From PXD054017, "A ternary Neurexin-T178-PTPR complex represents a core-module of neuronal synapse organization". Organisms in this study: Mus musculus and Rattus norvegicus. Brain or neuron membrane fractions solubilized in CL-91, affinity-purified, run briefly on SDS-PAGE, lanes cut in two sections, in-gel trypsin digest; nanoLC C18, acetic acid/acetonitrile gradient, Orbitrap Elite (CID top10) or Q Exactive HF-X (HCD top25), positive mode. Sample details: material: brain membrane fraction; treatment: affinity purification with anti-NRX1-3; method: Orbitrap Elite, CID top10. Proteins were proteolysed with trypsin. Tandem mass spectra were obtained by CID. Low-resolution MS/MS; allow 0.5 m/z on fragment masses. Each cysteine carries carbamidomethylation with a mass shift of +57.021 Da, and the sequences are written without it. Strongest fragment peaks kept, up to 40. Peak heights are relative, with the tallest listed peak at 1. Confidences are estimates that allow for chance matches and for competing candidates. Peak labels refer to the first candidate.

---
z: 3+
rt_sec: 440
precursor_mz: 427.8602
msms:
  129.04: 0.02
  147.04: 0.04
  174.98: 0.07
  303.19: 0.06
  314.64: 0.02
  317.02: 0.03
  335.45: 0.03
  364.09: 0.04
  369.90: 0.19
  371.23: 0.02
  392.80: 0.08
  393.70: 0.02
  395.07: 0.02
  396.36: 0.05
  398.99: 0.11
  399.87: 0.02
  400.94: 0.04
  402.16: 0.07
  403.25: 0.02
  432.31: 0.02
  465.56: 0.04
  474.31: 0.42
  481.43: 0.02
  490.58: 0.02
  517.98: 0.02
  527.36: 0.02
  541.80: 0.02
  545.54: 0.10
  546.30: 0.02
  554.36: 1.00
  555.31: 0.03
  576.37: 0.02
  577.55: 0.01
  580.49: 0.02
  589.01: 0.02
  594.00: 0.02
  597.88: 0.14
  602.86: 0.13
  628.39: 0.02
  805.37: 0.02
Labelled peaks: 303.19 y2 +KR; 392.80 y6²⁺; 474.31 y7²⁺ +Y; 597.88 y9²⁺ +SC; 398.99 y9³⁺; 317.02 b3-H2O; 147.04 a2; 369.90 y8³⁺ or b9³⁺; 554.36 y8²⁺ or b9²⁺
Rank 1: SSCYNTHEKR
ID confidence: 99%
Calculated monoisotopic mass: 1280.5568 Da
Error: +1.5 ppm
Matched intensity: 67%
Cleavages seen: 4 of 9
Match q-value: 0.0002
Neutral mass: 1280.559 Da
Residues the ladder does not order: S2-C3, N5-E8, K9-R10